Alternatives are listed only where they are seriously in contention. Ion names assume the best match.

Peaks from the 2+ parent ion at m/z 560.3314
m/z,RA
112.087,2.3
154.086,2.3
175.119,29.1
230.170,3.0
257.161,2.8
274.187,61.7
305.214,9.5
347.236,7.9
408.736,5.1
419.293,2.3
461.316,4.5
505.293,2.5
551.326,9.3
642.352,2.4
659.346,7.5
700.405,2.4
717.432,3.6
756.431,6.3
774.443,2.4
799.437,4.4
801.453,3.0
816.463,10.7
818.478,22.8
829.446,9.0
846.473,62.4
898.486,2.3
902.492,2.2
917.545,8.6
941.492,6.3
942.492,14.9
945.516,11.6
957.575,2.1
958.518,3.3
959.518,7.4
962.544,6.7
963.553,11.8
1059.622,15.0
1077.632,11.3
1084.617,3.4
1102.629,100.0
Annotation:
  175.119 y1+ +R
  274.187 y2+ +V
  659.346 y6+
  461.316 b1+ +(tmtpro)-R
  717.432 b4+ +AQG
  846.473 b5+ +E
  257.161 y2-NH3+
  700.405 b4-NH3+
  829.446 b5-NH3+
  818.478 a5+
  551.326 prec-H2O++
  112.087 R-NH3 immonium
  305.214 cleaved tag
ID: (tmtpro)-RAQGEVR
Probability: 90%
Runners-up: none
PTMs: a TMTpro tag on the N-terminus | Matched intensity: 47% | Bond coverage: 4 of 6 | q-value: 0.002 | Observed mass: 1118.648 Da | Stretches of unproven order: A2-G4

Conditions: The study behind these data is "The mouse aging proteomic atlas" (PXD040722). In terms of species, the sample is from Mus musculus. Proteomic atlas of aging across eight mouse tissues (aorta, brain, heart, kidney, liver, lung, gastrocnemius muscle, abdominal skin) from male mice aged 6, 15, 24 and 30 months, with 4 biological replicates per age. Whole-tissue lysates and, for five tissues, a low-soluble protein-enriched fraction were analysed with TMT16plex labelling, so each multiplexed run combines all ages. Conditions of this sample: strain: C57BL/6J; genotype: wild type; mixed in run: ages 6, 15, 24 and 30 months. Proteolysis: trypsin. Run on Orbitrap Fusion Lumos.